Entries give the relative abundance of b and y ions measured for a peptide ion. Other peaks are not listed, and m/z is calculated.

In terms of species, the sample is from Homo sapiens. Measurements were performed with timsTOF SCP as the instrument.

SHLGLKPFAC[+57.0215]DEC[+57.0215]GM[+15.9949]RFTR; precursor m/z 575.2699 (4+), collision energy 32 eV
[
225.098|40 = b2,
290.172|57 = y4++,
338.182|41 = b3,
367.221|41 = b7++,
392.200|100 = y6++,
395.204|67 = b4,
423.235|72 = y3,
440.756|71 = b8++,
508.288|29 = b5,
579.336|39 = y4,
594.250|38 = y9++,
636.383|36 = b6,
674.266|64 = y10++,
678.324|7 = b12++,
709.784|91 = y11++,
783.318|56 = y12++,
831.845|57 = y13++
]

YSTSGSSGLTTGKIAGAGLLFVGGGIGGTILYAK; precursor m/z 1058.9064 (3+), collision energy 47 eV
[
381.213|32 = y3,
494.297|99 = y4,
583.236|41 = b6,
607.381|57 = y5,
676.882|100 = y14++,
708.429|24 = y6,
727.289|82 = b8,
765.451|43 = y7,
770.386|64 = b17++,
822.472|26 = y8,
855.439|43 = b19++,
911.981|79 = b20++,
935.556|21 = y9,
985.515|23 = b21++,
992.578|48 = y10,
1035.049|53 = b22++,
1049.599|12 = y11,
1106.620|38 = y12,
1205.689|22 = y13,
1352.757|26 = y14,
1465.841|43 = y15
]

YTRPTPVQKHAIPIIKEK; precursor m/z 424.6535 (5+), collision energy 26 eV
[
404.250|56 = y3,
408.224|93 = b7++,
421.219|38 = b3,
456.300|59 = y8++,
517.334|67 = y4,
536.301|43 = b9++,
619.320|51 = b5,
630.419|42 = y5,
702.440|76 = y12++,
727.471|100 = y6,
750.967|77 = y13++,
840.555|29 = y7
]

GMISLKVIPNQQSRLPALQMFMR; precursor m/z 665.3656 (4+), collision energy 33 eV
[
302.153|47 = b3,
389.185|53 = b4,
413.209|60 = y6++,
421.762|54 = b8++,
453.228|68 = y3,
502.269|43 = b5,
584.268|52 = y4,
630.364|24 = b6,
655.368|32 = b12++,
675.363|40 = y11++,
712.327|58 = y5,
729.433|100 = b7,
739.392|32 = y12++,
842.517|17 = b8,
896.448|33 = y7,
908.969|69 = y15++,
917.522|55 = b17++,
993.501|29 = y8
]

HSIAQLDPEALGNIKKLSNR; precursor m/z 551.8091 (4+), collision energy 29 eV
[
225.098|20 = b2,
289.162|17 = y2,
338.182|22 = b3,
373.238|17 = y6++,
376.194|35 = y3,
383.198|10 = b7++,
409.219|100 = b4,
431.725|21 = b8++,
486.801|16 = y8++,
489.278|20 = y4,
496.246|32 = b9++,
515.312|24 = y9++,
537.278|44 = b5,
571.854|25 = y10++,
607.372|38 = y11++,
617.373|15 = y5,
650.362|17 = b6,
671.894|20 = y12++,
720.420|28 = y13++,
730.381|9 = b14++,
745.468|25 = y6,
765.389|11 = b7,
777.934|17 = y14++,
858.552|7 = y7,
862.442|11 = b8,
972.595|2 = y8,
1029.616|7 = y9
]

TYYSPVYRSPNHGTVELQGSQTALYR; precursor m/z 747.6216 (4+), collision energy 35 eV
[
522.303|68 = y4,
623.351|96 = y5,
751.410|100 = y6,
838.442|26 = y7,
895.463|44 = y8,
926.437|53 = b16++,
1023.522|53 = y9,
1280.649|60 = y23++
]

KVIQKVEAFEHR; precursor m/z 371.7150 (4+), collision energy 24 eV
[
312.178|89 = y2,
330.167|61 = y5++,
341.255|100 = b3,
441.220|98 = y3,
588.289|63 = y4,
597.408|89 = b5,
659.326|89 = y5,
788.369|52 = y6,
887.437|41 = y7
]

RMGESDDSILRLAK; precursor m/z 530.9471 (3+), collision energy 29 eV
[
244.171|23 = y4++,
288.149|55 = b2,
331.234|77 = y3,
345.170|97 = b3,
357.255|62 = y6++,
400.771|50 = y7++,
458.285|46 = y8++,
474.213|68 = b4,
487.335|25 = y4,
496.211|8 = b9++,
515.798|40 = y9++,
559.314|88 = y10++,
561.245|66 = b5,
600.419|58 = y5,
630.804|38 = b11++,
676.272|40 = b6,
713.503|19 = y6,
722.864|100 = b13++,
791.299|72 = b7,
800.535|52 = y7,
878.331|44 = b8,
915.562|58 = y8,
1104.499|34 = b10
]

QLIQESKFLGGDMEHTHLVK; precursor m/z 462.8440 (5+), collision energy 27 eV
[
242.150|59 = b2,
246.181|45 = y2,
359.265|100 = y3,
496.324|53 = y4,
572.822|65 = b10++,
597.372|65 = y5,
612.296|67 = y11++,
863.473|35 = y7
]